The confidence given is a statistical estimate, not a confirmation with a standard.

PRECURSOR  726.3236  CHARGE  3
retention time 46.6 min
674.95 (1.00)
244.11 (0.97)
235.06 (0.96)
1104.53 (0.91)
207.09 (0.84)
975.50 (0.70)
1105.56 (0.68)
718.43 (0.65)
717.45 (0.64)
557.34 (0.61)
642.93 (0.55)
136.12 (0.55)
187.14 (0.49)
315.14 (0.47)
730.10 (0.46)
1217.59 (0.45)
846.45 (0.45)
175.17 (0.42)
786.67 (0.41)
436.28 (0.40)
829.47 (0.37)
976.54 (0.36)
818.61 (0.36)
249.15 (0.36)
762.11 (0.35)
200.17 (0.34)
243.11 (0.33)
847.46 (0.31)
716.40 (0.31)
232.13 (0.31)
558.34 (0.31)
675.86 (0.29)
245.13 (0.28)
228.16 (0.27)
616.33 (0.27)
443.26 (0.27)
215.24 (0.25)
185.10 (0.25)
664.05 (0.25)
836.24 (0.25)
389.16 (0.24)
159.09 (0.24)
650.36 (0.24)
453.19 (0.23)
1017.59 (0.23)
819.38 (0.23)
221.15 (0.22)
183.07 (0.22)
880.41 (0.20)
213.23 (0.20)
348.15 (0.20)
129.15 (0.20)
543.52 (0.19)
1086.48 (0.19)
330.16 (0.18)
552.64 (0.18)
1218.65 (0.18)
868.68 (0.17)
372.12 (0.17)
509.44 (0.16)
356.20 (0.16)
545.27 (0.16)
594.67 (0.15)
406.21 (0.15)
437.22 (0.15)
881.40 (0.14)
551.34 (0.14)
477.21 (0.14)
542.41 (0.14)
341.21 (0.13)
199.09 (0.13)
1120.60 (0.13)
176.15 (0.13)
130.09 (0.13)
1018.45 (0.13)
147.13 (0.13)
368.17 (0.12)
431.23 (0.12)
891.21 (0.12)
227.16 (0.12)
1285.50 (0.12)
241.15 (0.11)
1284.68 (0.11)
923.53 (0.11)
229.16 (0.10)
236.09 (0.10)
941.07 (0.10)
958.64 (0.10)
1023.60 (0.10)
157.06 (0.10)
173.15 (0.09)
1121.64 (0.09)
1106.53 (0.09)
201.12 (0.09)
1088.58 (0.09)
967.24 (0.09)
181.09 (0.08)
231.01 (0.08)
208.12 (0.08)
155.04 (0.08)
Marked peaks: y11++ = 674.95, b3+ = 244.11, y9+ = 1104.53, y9+ isotope = 1105.56, y12++ = 718.43, b2+ = 187.14, b4+ = 315.14, y1+ = 175.17, y3+ = 436.28, b9+ = 829.47, y14++ = 818.61, y13++ = 762.11, b5+ = 443.26, a2+ = 159.09, y5+ = 650.36, y8+ = 1017.59, y7+ = 880.41, y9-H2O+ = 1086.48, y8++ = 509.44, y3+ isotope = 437.22, y7+ isotope = 881.40, y4+ = 551.34, b6+ = 542.41, y8+ isotope = 1018.45
Best candidate: DAGAQVISSPM[Oxidation]SHDDVDNFR
Conf.: high
Alternative assignments: -
Modifications: oxidation on M11 | Elemental formula: C89H137N27O35S | Precursor error: -0.1 ppm | Explained intensity: 34% | Bonds covered: 15 of 19 | Order not shown by the fragments: D1-A2, P10-M11, N18-F19

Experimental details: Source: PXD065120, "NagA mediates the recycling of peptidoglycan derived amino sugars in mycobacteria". The specimen is from Mycolicibacterium smegmatis. Whole-cell proteomics of Mycobacterium smegmatis wild type and a nagA deletion mutant grown in 7H9 medium to mid-exponential phase. The study asks how loss of the GlcNAc-6-P deacetylase NagA changes cell wall related protein abundance. The sample: material: whole cells; medium: Middlebrook 7H9; time: mid-exponential phase (OD600 0.8); genotype: nagA deletion mutant. Protein digestion was performed with trypsin. MS used: Orbitrap Fusion. The fragment scans are low resolution (about ±0.5 m/z).